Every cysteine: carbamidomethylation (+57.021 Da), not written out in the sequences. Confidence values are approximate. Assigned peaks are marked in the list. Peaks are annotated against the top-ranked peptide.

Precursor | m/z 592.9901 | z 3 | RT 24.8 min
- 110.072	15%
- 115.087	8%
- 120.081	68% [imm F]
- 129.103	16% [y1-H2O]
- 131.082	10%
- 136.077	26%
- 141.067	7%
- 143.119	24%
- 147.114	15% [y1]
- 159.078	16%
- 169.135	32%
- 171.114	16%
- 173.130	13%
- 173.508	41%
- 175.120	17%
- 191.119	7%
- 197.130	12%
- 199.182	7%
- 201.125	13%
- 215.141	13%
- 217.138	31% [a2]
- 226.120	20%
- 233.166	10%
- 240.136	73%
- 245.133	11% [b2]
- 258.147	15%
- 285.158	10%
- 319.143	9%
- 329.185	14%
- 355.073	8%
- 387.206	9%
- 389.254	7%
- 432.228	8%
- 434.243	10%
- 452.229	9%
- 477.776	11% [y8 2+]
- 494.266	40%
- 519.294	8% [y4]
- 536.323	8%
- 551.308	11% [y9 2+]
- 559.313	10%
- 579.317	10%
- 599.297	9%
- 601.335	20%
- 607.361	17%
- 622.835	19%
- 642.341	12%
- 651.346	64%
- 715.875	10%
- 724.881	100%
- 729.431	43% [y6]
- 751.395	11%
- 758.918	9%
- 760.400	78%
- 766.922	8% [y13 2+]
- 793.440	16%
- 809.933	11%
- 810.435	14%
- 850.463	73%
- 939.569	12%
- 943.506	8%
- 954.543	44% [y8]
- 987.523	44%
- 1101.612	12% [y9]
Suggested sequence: LMFNGLFPQPLTDRK, 90%
Backbone bonds with an ion: 6 of 14
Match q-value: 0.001

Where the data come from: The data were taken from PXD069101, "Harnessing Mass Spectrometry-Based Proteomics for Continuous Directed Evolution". The biological source of the sample is Saccharomyces cerevisiae. Sample details: method: nano C18 LC, Orbitrap Fusion DDA, label-free. Digestion protease: trypsin. Fragmentation: HCD.